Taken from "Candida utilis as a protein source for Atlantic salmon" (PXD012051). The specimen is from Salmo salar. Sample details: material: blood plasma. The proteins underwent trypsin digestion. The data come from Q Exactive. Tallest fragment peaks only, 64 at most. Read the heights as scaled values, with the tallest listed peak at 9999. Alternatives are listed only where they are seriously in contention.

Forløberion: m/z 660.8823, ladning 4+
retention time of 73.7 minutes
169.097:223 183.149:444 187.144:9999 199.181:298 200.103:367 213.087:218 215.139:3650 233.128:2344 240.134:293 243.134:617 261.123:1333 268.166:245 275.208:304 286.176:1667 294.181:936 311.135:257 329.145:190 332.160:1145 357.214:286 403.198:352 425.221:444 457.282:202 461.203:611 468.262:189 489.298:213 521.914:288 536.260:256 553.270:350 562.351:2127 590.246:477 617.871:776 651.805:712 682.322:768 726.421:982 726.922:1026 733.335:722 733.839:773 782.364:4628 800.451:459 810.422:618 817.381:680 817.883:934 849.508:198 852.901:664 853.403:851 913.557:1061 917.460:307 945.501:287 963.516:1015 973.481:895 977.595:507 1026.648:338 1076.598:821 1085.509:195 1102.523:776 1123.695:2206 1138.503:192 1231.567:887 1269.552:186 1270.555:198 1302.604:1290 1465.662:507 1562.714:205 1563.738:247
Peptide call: AKVETITGYLIEAQPLGGSRPAIKK
Probability: 0.90
Competing matches: none
Molecular formula: C119H202N32O35 | Mass error: -0.4 ppm | Cleavages seen: 8 of 24 | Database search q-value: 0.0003 | Residues whose order the peaks leave open: A1-G8, E12-Q14, G17-I23
Fragment ions:
| m/z | ion |
|---|---|
| 275.208 | y2 |
| 913.557 | y9 |
| 457.282 | y9 2+ |
| 1026.648 | y10 |
| 1123.695 | y11 |
| 562.351 | y11 2+ |
| 726.421 | y14 2+ |
| 800.451 | b8 |
| 963.516 | b9 |
| 1076.598 | b10 |
| 617.871 | y12-NH3 2+ |
| 945.501 | b9-H2O |
| 726.922 | y14 2+ M+1 |